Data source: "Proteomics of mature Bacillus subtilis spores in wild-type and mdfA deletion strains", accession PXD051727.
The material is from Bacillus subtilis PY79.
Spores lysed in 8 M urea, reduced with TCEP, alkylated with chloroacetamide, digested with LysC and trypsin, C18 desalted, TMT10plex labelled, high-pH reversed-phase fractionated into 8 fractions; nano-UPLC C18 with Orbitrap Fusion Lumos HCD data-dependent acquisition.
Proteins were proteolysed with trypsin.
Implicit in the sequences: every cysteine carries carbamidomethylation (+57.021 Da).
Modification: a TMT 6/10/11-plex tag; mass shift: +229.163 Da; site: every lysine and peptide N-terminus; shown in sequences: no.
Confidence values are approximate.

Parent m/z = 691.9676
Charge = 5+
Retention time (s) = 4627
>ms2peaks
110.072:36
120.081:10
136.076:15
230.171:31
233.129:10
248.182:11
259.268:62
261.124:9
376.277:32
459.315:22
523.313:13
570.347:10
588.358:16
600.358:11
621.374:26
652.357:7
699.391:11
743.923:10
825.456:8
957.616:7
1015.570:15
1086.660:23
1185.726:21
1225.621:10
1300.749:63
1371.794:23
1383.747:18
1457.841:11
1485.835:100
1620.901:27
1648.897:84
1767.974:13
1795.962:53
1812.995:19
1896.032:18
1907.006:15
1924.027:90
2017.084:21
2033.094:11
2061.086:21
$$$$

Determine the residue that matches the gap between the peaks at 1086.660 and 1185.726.
The residue mass of valine (V) is 99.068, which matches the gap of 99.066.

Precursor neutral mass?
3454.802 Da, from (m/z − 1.00728) × 5.

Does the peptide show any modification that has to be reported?
Yes. On the peptide: oxidation on M22.

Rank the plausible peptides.
1. ALADKEVDANYFQHIPYLEQEM(+15.99)K - very high, 99%

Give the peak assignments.
110.072 = H immonium; 120.081 = F immonium; 136.076 = Y immonium; 230.171 = intact tag; 233.129 = internal PY-CO; 261.124 = internal PY; 376.277 = y1; 459.315 = y2-CH4SO; 523.313 = y2; 588.358 = y3-CH4SO; 600.358 = b4; 652.357 = y3; 957.616 = b5; 1086.660 = b6; 1185.726 = b7; 1300.749 = b8; 1371.794 = b9; 1457.841 = a10; 1485.835 = b10; 1620.901 = a11; 1648.897 = b11; 1767.974 = a12; 1795.962 = b12; 1896.032 = a13; 1907.006 = b13-NH3; 1924.027 = b13; 2033.094 = a14; 2061.086 = b14

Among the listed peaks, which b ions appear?
b4, b5, b6, b7, b8, b9, b10, b11, b12, b13 and b14.

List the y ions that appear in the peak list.
y1, y2 and y3.

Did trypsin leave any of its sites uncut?
1: after K5.

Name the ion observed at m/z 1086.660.
The peak at m/z 1086.660 is the ion b6, which here means the first 6 residues (ALADKE), charge 1+.